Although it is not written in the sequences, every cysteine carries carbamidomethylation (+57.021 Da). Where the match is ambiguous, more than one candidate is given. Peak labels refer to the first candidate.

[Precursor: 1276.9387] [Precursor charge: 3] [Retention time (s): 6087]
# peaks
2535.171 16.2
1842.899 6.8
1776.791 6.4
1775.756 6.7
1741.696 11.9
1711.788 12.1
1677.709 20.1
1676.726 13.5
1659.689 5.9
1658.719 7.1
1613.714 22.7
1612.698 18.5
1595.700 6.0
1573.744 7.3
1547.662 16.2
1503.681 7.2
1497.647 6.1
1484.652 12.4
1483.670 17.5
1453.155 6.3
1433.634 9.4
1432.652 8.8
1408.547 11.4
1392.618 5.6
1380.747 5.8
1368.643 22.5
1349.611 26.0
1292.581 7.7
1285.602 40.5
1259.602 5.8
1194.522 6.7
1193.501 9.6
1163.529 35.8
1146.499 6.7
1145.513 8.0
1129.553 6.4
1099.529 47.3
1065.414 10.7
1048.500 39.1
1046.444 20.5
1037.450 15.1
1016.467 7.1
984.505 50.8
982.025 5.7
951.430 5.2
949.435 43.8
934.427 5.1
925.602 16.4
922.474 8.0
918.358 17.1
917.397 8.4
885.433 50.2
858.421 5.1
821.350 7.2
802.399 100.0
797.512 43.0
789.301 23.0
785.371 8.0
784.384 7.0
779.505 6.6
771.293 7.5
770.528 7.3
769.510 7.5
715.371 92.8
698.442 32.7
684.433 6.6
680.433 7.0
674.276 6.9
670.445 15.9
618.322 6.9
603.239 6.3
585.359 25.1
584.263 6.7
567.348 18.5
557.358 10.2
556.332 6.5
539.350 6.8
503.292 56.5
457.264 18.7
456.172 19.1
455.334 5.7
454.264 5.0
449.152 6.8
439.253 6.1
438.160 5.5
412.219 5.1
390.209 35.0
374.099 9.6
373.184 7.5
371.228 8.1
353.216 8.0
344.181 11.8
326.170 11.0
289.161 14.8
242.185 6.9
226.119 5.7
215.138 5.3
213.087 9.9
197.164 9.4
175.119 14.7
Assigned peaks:
y1 +R	175.119
y2 +N	289.161
y3 +T	390.209
y4 +I	503.292
y5 +D	618.322
y6 +P	715.371
y7 +S	802.399
y8 +M(+15.99)	949.435
y9 +V	1048.500
y10 +D	1163.529
y11 +W	1349.611
b2 +KI	242.185
b3 +E	371.228
b5 +TI	585.359
b6 +I	698.442
b7 +V	797.512
b8 +K	925.602
y3-NH3	373.184
y7-H2O	784.384
y7-NH3	785.371
y9-CH4SO	984.505
y10-CH4SO	1099.529
y10-H2O	1145.513
y10-NH3	1146.499
y12-CH4SO	1432.652
y14-CH4SO	1676.726
y28-H2O++	1613.714
b3-H2O	353.216
b4-H2O	454.264
b5-H2O	567.348
b6-H2O	680.433
b7-H2O	779.505
b30-NH3++	1711.788
a6	670.445
a7	769.510
int PD	213.087
int TI	215.138
int PDI	326.170
int IET	344.181
int KPDA	412.219
int PDAGD	456.172
int IETI	457.264
int PDAGDF	603.239
Ranked matches: {"KIETIIVKPDAGDFADEFVEDM(+15.99)WDVM(+15.99)SPDITNR": 0.99}
Modified residues: oxidation on M22 and oxidation on M26
Formula: C168H258N40O58S2
Explained intensity: 61%
Bond coverage: 17 of 32
Observed mass: 3827.794 Da
Order taken from the database: K1-I2, T4-I5, P9-M22

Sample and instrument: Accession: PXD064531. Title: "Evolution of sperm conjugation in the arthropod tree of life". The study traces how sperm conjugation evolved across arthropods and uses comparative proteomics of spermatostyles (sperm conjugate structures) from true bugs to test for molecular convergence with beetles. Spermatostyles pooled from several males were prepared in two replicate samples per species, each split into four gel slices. The sample: organism: Cuerna striata; material: spermatostyles (pooled from several males); extract: SDS-PAGE gel slice, in-gel tryptic digest; fraction: gel slice 2. The digest was prepared with trypsin. These spectra were measured on Orbitrap Fusion Lumos.